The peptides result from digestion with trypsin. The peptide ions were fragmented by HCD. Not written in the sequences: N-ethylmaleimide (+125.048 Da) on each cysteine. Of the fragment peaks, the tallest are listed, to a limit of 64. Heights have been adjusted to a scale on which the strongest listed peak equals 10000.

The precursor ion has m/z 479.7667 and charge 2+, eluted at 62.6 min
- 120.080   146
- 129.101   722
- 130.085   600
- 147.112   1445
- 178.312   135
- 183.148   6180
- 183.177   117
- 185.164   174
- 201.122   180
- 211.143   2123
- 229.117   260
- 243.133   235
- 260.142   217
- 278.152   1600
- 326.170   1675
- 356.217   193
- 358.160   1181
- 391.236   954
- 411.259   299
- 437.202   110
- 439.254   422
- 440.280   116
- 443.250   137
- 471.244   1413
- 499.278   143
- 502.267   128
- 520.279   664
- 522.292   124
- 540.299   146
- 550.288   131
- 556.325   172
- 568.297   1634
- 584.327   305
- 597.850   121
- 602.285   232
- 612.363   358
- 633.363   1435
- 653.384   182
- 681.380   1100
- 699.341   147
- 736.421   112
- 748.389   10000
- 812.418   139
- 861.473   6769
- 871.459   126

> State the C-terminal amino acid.
K (lysine).

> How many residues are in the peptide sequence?
8 residues long.

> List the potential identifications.
PLDIEIMK (0.99)

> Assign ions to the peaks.
129.101 -> y_1-H2O, 130.085 -> y_1-NH3, 147.112 -> y_1, 183.148 -> a_2, 201.122 -> internal LD-CO, 211.143 -> b_2, 229.117 -> internal LD, 243.133 -> internal IE, 260.142 -> y_2-H2O, 278.152 -> y_2, 326.170 -> b_3, 356.217 -> internal IEI, 358.160 -> internal DIE, 391.236 -> y_3, 411.259 -> a_4, 439.254 -> b_4, 471.244 -> internal LDIE, 502.267 -> y_4-H2O, 520.279 -> y_4, 540.299 -> a_5, 550.288 -> b_5-H2O, 568.297 -> b_5, 633.363 -> y_5, 653.384 -> a_6, 681.380 -> b_6, 748.389 -> y_6, 812.418 -> b_7, 861.473 -> y_7

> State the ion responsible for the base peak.
At m/z 748.389: y_6, corresponding to the last 6 residues (DIEIMK), charge 1+.